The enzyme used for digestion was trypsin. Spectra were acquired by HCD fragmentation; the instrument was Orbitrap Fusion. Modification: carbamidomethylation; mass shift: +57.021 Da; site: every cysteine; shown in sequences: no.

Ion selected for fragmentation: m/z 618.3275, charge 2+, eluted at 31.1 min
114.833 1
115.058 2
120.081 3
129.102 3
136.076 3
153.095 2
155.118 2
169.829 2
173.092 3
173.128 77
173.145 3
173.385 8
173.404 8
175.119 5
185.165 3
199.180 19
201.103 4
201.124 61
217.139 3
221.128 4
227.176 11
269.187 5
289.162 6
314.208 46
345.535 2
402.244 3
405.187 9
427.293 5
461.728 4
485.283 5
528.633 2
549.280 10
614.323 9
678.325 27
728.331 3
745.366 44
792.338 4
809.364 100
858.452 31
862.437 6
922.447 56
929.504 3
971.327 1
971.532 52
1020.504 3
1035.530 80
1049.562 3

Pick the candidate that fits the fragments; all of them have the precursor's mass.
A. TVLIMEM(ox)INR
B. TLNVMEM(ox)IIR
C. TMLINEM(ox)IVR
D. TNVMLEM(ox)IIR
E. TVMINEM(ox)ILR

The answer is A. b and y ions that find a matching peak: 13 for A, 1 for B, 1 for C, 1 for D and 3 for E.

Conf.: confident
Peaks accounted for: 809.364: y6 | 1035.530: y8 | 173.128: a2 | 201.124: b2 | 922.447: y7 | 971.532: y8-CH4SO | 314.208: b3 | 745.366: y6-CH4SO | 858.452: y7-CH4SO | 678.325: y5 | 199.180: int. LI-CO | 227.176: int. LI | 549.280: y4 | 405.187: y6²⁺ | 614.323: y5-CH4SO | 289.162: y2 | 175.119: y1 | 485.283: y4-CH4SO | 427.293: b4 | 461.728: y7²⁺ | 792.338: y6-NH3 | 402.244: y3